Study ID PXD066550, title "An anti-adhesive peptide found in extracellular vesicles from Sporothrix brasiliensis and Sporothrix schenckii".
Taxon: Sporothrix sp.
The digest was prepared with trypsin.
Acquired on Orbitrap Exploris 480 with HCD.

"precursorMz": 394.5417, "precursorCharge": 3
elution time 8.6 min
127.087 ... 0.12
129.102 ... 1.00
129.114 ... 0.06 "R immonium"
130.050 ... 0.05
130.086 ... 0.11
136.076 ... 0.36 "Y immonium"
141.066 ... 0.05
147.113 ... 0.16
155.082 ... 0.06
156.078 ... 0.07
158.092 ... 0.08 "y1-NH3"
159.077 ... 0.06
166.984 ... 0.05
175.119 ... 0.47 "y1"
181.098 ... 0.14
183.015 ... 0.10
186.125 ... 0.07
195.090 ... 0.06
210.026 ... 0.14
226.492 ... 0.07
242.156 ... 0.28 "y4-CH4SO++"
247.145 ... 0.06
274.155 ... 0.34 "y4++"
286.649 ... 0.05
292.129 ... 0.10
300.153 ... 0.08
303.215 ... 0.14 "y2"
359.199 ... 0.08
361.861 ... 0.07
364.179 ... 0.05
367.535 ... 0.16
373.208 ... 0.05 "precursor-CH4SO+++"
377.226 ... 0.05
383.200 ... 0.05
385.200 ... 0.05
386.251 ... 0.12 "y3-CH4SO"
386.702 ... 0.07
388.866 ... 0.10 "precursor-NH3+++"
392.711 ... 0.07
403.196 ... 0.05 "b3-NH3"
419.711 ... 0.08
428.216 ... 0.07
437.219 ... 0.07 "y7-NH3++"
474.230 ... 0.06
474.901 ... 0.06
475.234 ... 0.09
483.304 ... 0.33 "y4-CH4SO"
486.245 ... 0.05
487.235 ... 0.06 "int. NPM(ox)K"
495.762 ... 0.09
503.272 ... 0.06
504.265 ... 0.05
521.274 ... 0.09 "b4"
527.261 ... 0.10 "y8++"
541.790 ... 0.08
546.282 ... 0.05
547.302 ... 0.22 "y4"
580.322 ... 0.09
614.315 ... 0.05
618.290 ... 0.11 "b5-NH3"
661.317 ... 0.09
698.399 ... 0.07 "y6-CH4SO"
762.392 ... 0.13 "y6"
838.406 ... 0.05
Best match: KYQTNPM(ox)KR, probability 0.99
Modified residues: oxidation on M7 | Monoisotopic mass: 1180.6023 Da | Bonds covered: 6 of 8 | Measured neutral mass: 1180.603 Da